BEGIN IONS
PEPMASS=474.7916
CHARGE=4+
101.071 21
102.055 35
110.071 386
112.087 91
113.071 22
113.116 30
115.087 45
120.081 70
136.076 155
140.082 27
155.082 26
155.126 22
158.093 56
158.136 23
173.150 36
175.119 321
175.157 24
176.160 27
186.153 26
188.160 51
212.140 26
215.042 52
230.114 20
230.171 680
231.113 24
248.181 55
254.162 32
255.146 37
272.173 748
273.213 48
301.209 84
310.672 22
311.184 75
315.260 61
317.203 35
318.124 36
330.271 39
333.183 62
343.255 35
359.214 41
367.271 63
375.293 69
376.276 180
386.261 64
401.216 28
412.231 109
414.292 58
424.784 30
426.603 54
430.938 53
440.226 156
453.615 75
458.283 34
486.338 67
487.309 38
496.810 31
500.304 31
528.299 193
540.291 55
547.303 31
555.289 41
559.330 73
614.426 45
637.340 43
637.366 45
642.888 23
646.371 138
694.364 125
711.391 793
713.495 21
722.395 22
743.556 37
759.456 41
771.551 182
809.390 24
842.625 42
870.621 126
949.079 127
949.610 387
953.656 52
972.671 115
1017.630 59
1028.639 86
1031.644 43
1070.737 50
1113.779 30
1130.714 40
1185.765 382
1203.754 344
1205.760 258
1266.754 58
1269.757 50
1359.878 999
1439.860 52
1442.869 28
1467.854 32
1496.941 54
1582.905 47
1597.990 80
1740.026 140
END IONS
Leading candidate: (tmt)-AIK(tmt)VTVDGPREPR (prob. 99%)
Mods: a TMT 6/10/11-plex tag on the N-terminus and a TMT 6/10/11-plex tag on K3; Chemical formula: C78[13C]8H148N22[15N]2O23; Monoisotopic mass: 1895.1358 Da; Error: +0.8 ppm; Share of listed intensity explained: 42%; Precursor neutral mass: 1895.137 Da
Peaks accounted for:
y6	711.39
y2	272.17
cleaved tag	230.17
b7	1185.77
y1	175.12
b3	771.55
internal GPRE	440.23
b4	870.62
y6-NH3	694.36
imm R-NH3	112.09
b1	301.21
internal GPR	311.18
b5^2	486.34
b2	414.29
y1-NH3	158.09
y4-NH3	540.29
b5-H2O	953.66
b6	1070.74
a1	273.21
y5-NH3	637.34
a4	842.63
y2-NH3	255.15
a3	743.56
imm E	102.06
y2-H2O	254.16
y3	401.22
y7-NH3	809.39

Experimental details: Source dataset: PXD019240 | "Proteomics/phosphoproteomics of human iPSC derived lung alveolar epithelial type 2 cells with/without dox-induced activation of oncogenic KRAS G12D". Derived from Homo sapiens. Conditions of this sample: strain: iPSC line with NKX2-1 GFP and SFTPC tdTomato reporters; material: iPSC-derived alveolar epithelial type 2 cells; genotype: doxycycline-inducible KRAS G12D in AAVS1; extract: whole proteome; tmt mix: doxycycline vs vehicle. The protease here was trypsin. What were the spectra measured on? Q Exactive HF-X. Multiply charged fragments may be listed at their singly charged m/z, since the data were charge-deconvoluted.